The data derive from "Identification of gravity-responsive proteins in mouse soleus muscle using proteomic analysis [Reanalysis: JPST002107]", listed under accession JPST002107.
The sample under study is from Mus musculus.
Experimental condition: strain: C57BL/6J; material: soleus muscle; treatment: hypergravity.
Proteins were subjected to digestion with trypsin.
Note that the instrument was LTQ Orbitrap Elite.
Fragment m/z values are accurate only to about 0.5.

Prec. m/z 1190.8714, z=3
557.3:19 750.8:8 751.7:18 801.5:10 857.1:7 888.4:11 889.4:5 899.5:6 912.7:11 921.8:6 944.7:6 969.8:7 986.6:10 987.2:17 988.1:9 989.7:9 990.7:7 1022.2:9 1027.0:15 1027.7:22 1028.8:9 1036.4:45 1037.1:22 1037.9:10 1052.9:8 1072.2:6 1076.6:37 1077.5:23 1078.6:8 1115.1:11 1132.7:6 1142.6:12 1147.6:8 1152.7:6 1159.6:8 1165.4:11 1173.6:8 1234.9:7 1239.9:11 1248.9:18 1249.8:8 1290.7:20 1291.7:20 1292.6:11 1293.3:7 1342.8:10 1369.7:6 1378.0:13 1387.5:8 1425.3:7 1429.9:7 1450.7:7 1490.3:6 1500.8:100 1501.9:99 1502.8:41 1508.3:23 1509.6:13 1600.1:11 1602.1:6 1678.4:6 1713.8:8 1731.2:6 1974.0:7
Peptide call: KFC(+57.02)ASGPYGGEDC(+57.02)PQWMVPITISTSEDPNQAK
Est. probability: 90%
PTMs: carbamidomethylation on C3 and carbamidomethylation on C13
Chemical formula: C154H232N40O52S3
Theoretical neutral mass: 3569.5901 Da
Error: +0.6 ppm
Intensity explained: 51%
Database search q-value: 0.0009
Precursor neutral mass: 3569.592 Da
Order taken from the database: K1-M17, P19-I20, T21-I22, E26-D27, P28-K32
Peak assignments:
557.3: y5
801.5: y7
888.4: y8
989.7: y9
1076.6: y10
1290.7: y12
1500.8: y14
750.8: y14 2+
1600.1: y15
986.6: b17 2+
1036.4: b18 2+
1291.7: b23 2+
857.1: y16-H2O 2+
1293.3: y23-H2O 2+
1509.6: b14-NH3
1027.0: b18-H2O 2+
889.4: y8 13C
990.7: y9 13C
1077.5: y10 13C
1501.9: y14 13C